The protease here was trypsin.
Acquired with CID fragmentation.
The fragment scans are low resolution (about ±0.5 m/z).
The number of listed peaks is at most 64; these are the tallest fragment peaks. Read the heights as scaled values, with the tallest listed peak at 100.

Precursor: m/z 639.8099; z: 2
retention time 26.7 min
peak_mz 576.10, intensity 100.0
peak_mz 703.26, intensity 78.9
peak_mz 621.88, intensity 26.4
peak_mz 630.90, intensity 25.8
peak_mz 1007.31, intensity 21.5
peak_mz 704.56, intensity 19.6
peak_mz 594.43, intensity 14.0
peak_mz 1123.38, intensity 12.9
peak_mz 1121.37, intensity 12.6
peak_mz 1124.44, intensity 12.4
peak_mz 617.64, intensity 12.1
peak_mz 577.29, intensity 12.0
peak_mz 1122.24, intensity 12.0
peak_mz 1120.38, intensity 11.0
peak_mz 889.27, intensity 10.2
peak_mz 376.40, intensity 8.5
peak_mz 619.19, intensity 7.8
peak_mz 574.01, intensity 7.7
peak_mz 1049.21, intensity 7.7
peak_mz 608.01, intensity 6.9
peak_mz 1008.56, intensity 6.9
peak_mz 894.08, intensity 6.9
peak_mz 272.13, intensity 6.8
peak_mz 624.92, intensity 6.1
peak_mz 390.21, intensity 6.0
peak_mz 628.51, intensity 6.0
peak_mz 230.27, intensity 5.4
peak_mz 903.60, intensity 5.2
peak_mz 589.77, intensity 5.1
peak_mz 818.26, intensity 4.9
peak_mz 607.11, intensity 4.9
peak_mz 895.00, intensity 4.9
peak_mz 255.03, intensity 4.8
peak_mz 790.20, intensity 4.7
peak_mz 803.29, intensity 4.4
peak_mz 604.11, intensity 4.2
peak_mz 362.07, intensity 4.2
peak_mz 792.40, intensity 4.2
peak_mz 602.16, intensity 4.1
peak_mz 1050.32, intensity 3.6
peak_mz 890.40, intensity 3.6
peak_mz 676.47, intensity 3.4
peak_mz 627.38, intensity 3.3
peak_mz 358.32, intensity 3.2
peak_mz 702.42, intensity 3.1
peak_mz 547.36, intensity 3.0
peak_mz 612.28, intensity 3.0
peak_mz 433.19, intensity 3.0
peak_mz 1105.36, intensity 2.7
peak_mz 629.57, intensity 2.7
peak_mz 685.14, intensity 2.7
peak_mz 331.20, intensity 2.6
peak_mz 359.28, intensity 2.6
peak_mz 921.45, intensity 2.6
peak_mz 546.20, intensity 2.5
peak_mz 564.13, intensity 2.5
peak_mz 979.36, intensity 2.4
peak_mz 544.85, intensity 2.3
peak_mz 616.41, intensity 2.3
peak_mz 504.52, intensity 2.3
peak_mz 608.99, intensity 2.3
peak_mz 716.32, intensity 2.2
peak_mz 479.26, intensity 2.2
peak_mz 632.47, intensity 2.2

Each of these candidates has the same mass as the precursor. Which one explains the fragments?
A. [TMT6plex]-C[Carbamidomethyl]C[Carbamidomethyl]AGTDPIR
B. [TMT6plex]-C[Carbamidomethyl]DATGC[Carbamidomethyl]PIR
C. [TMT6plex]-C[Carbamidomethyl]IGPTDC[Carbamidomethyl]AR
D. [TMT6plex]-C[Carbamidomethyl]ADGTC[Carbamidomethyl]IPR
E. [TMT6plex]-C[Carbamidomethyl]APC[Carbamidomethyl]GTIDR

Answer: D ([TMT6plex]-C[Carbamidomethyl]ADGTC[Carbamidomethyl]IPR). For the b and y ions, the match counts are 3 for A, 7 for B, 3 for C, 9 for D and 4 for E.

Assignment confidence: high, 99%
What each peak is: 255.03 y_2-NH3, 272.13 y_2, 362.07 a_1, 390.21 b_1, 433.19 a_2, 576.10 b_3, 577.29 b_3 isotope, 630.90 parent-H2O 2+, 685.14 y_6-H2O, 703.26 y_6, 818.26 y_7, 889.27 y_8, 890.40 y_8 isotope, 979.36 a_7, 1007.31 b_7